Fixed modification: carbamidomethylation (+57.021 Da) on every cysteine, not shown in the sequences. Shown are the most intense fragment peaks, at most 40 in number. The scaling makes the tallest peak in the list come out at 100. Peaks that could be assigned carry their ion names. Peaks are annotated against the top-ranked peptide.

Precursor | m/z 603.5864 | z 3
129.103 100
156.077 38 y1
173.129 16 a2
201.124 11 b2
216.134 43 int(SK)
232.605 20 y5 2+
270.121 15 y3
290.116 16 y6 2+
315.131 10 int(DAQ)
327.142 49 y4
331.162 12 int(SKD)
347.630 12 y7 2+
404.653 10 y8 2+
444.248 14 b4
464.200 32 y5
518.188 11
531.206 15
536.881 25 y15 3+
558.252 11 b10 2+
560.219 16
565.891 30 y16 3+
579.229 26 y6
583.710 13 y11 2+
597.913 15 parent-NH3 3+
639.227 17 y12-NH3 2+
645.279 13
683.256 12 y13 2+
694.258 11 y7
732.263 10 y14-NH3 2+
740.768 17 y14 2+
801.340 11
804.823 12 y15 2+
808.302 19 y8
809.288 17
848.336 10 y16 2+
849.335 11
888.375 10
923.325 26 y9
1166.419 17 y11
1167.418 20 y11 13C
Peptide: ISKDAQDQDNDDHGGGH
Confidence: 0.99
Other possibilities: n/a
Calculated monoisotopic mass: 1807.7357 Da; Explained intensity: 74%; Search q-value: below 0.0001; Organism: Staphylococcus aureus

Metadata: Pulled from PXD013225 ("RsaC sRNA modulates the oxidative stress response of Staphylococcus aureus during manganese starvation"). Biological source: Staphylococcus aureus. Sample conditions: material: cytoplasmic proteins; method: label-free nanoLC-MS/MS. The digestion used trypsin.